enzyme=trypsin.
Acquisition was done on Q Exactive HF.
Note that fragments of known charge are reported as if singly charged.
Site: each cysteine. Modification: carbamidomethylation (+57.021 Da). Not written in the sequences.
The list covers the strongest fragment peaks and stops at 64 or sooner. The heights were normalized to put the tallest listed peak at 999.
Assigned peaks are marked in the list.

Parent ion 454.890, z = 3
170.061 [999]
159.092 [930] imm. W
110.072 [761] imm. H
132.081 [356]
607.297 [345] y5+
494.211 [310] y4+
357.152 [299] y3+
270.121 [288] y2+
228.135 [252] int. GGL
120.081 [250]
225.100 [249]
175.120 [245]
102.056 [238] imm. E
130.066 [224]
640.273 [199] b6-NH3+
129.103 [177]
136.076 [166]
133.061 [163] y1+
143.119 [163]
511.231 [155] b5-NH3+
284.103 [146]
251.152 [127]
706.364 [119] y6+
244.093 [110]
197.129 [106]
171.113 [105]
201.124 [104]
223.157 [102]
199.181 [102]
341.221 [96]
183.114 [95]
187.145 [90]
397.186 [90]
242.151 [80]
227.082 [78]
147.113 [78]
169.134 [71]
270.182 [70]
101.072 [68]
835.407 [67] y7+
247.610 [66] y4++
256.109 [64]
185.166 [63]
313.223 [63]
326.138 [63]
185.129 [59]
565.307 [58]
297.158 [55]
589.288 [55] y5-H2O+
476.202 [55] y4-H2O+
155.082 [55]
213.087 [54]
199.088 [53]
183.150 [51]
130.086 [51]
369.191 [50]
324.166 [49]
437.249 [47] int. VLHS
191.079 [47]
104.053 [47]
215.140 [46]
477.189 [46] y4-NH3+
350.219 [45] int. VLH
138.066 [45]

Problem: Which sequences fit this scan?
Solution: WGGLNEVLHSHN
Probability: 0.99

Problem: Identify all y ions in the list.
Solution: y1, y2, y3, y4, y5, y6 and y7.

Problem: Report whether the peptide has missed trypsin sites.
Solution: Missed sites: 0.

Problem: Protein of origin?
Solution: 2,3,4,5-tetrahydropyridine-2,6-dicarboxylate N-succinyltransferase (dapD, A0ABY3Z979), residues 330 to 341.

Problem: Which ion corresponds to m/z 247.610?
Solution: Ion: y4++. m/z: 247.610. Corresponds to the last 4 residues (HSHN), charge 2+.